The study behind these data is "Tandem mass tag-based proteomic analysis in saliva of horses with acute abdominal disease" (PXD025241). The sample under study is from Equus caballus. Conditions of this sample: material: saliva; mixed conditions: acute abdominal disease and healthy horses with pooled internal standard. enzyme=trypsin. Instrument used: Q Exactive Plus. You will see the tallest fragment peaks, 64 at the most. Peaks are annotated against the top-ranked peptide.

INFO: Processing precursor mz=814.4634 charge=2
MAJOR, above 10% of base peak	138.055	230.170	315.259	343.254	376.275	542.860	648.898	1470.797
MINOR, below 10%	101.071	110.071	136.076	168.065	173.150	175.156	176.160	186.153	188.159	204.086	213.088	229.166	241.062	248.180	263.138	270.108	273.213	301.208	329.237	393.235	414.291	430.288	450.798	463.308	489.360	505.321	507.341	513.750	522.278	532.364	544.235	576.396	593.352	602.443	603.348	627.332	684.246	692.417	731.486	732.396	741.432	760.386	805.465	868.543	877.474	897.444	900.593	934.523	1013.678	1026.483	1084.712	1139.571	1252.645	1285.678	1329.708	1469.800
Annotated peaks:
376.28	y1
489.36	y2
602.44	y3
731.49	y4
868.54	y5
1285.68	y9
343.25	b1
414.29	b2
760.39	b5
897.44	b6
1026.48	b7
513.75	b7^2
1139.57	b8
1252.65	b9
315.26	a1
805.47	prec-H2O^2
110.07	imm H
230.17	intact tag
Best hit: [TMT6plex]-IAGC[Carbamidomethyl]EHELLK[TMT6plex], 0.99
Modified residues: a TMT 6/10/11-plex tag on the N-terminus, carbamidomethylation on C4 and a TMT 6/10/11-plex tag on K10
Formula: C66[13C]8H124N16[15N]2O20S
Matched intensity: 50%
Backbone bonds with an ion: 7 of 9
Order not fixed by the main ion series: G3-E5